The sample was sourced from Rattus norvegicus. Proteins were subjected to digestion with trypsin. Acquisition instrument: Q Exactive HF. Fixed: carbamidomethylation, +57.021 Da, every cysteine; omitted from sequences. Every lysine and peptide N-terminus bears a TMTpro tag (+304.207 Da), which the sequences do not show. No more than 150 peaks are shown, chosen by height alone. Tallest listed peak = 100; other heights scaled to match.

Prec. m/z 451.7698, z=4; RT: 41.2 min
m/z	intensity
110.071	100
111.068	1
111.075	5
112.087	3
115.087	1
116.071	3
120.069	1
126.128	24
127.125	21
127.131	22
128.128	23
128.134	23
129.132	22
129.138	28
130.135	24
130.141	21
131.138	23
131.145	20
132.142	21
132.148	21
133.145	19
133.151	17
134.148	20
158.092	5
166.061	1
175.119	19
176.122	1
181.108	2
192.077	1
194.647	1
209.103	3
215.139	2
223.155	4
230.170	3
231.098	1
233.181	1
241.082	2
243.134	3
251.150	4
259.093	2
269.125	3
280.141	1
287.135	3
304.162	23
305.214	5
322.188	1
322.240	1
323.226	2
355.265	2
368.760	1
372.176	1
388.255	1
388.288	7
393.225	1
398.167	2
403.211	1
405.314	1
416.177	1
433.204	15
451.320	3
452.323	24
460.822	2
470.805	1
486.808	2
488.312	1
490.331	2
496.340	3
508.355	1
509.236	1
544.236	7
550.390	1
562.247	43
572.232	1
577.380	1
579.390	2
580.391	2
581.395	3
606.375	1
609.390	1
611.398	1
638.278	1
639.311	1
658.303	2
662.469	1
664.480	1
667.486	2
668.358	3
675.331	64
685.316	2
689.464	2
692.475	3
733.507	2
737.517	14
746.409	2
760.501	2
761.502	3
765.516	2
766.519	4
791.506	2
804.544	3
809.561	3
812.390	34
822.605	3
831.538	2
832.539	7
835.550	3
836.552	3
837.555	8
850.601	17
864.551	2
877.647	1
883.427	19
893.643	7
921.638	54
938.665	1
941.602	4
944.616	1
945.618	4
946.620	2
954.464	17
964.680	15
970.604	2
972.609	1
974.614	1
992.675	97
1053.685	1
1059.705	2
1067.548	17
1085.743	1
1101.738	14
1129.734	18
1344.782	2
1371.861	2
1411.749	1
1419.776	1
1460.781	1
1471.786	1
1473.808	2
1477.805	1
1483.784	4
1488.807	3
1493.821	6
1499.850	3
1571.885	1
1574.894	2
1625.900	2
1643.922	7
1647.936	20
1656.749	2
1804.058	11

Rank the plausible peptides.
* KLAAHLEEER [99%]

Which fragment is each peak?
imm. H (110.071) | b4 (992.675) | y5 (675.331) | b3 (921.638) | y4 (562.247) | y6 (812.390) | tag reporter (129.138) | tag reporter (130.135) | tag reporter (126.128) | tag reporter (128.134) | tag reporter (128.128) | y2 (304.162) | tag reporter (131.138) | tag reporter (127.131) | tag reporter (129.132) | tag reporter (130.141) | tag reporter (127.125) | tag reporter (132.148) | tag reporter (132.142) | tag reporter (134.148) | tag reporter (131.145) | tag reporter (133.145) | y1 (175.119) | y7 (883.427) | b5 (1129.734) | y8 (954.464) | b2 (850.601) | tag reporter (133.151) | y9 (1067.548) | a4 (964.680) | y3 (433.204) | a5 (1101.738) | b1 (737.517) | precursor (1804.058) | y4-H2O (544.236) | a3 (893.643) | imm. H isotope (111.075) | whole tag (305.214) | y1-NH3 (158.092) | int. HL-CO (223.155) | int. HL (251.150) | y2-NH3 (287.135) | int. AH (209.103) | a2 (822.605) | int. LE (243.134) | imm. R-NH3 (112.087) | int. LE-CO (215.139) | b7 (1371.861) | y5-NH3 (658.303) | int. EE-H2O (241.082) | int. AH-CO (181.108) | int. EE (259.093) | y1 isotope (176.122) | y3-NH3 (416.177) | int. HLEE (509.236) | int. AAH (280.141) | int. LAAH (393.225) | int. LEE (372.176) | int. EE-CO (231.098) | int. AHL (322.188)

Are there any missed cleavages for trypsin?
1, C-terminal to K1.

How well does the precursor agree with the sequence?
Calculated m/z 451.7698 implies an error of +0.1 ppm.